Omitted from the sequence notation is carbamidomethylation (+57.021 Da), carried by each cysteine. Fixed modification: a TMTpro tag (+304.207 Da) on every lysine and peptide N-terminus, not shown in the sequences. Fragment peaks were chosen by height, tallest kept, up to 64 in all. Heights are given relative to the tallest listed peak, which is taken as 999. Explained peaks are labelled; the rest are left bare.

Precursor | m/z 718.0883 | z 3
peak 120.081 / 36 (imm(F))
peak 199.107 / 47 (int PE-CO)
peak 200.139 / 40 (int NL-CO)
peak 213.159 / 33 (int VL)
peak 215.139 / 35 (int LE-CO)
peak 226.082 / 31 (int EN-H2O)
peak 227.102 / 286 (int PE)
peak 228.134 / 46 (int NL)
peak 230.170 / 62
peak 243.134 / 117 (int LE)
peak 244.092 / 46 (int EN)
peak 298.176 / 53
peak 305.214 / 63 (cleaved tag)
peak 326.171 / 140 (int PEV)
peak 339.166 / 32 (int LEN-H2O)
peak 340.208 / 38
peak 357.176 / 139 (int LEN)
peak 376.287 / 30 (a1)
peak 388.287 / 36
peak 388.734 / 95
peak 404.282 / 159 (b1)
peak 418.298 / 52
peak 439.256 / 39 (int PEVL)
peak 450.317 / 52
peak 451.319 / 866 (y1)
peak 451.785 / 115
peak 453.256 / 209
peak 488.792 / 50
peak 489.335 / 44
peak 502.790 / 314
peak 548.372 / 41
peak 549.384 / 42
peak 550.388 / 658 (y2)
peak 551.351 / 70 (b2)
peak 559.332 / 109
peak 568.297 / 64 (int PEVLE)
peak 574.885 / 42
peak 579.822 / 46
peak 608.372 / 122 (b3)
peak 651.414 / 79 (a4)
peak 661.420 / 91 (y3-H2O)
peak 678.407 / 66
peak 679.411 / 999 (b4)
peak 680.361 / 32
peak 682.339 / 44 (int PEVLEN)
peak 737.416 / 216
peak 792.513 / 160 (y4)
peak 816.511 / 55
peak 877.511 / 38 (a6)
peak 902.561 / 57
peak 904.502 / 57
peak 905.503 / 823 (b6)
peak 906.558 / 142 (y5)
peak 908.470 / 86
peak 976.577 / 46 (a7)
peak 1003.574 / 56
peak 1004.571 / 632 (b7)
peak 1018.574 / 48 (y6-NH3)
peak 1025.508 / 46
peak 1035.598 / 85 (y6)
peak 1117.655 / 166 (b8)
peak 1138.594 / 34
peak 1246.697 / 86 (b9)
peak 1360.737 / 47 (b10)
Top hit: VFGAPEVLENLEVK, high, 99%
Modified residues: only the fixed ones | Elemental formula: C87[13C]14H164N18[15N]4O28 | Calculated mass: 2151.2437 Da | Precursor error: -0.3 ppm | Intensity explained: 76% | Protein: Nuclear pore membrane glycoprotein 210 (NUP210, Q8TEM1) | Residues: 1711-1724 | Residues the ladder does not order: P5-E6, L11-E12

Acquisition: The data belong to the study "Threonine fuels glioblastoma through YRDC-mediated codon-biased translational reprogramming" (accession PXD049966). Sample source (organism): Homo sapiens. The sample: strain: GSC456; material: glioblastoma stem cells; health: glioblastoma; fraction: 04. Proteolysis was carried out with trypsin. The mass spectrometer used was Orbitrap Fusion Lumos, with HCD as the fragmentation method.